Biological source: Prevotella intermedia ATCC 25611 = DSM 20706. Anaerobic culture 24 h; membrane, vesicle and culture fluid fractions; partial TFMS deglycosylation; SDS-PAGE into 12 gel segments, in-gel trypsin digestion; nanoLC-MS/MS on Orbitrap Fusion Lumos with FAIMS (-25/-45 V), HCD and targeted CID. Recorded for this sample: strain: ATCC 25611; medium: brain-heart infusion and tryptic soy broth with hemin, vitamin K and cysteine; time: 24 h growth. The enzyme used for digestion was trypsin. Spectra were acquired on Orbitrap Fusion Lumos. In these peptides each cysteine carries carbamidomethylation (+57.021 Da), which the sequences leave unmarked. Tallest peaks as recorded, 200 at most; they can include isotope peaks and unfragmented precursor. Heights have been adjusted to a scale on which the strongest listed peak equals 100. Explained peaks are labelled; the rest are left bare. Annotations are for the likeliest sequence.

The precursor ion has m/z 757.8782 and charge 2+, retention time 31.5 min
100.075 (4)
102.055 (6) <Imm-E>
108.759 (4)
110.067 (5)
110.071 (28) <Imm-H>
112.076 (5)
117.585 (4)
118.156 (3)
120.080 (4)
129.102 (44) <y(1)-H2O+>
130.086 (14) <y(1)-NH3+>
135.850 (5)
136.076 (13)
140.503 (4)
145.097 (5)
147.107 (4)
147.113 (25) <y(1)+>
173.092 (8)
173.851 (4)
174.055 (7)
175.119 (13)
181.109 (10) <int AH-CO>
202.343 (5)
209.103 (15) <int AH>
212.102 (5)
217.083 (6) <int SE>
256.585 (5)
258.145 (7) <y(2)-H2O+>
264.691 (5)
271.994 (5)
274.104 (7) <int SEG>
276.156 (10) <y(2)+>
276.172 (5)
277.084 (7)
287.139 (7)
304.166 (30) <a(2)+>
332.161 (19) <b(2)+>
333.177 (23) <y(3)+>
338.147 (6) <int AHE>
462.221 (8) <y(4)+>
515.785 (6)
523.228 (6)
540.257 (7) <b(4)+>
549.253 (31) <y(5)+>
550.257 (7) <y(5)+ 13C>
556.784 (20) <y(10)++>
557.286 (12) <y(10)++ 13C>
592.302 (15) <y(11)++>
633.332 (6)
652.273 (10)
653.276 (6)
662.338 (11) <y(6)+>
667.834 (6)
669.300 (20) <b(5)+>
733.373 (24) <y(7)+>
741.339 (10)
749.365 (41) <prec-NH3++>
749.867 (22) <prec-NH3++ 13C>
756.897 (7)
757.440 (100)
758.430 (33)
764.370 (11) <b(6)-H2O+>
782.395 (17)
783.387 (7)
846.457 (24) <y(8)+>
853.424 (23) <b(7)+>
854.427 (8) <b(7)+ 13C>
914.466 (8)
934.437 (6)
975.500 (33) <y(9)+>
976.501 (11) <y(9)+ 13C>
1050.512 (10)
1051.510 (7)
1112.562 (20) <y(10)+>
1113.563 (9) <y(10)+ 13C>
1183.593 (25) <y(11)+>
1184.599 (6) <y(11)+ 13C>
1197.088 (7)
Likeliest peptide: W[Dioxidation]IAHEIAISEGEK (high)
Mods: dioxidation on W1; Calculated monoisotopic mass: 1513.7413 Da; Precursor mass error: +0.4 ppm; Matched intensity: 62%; Neutral mass: 1513.742 Da; Order taken from the database: W1-I2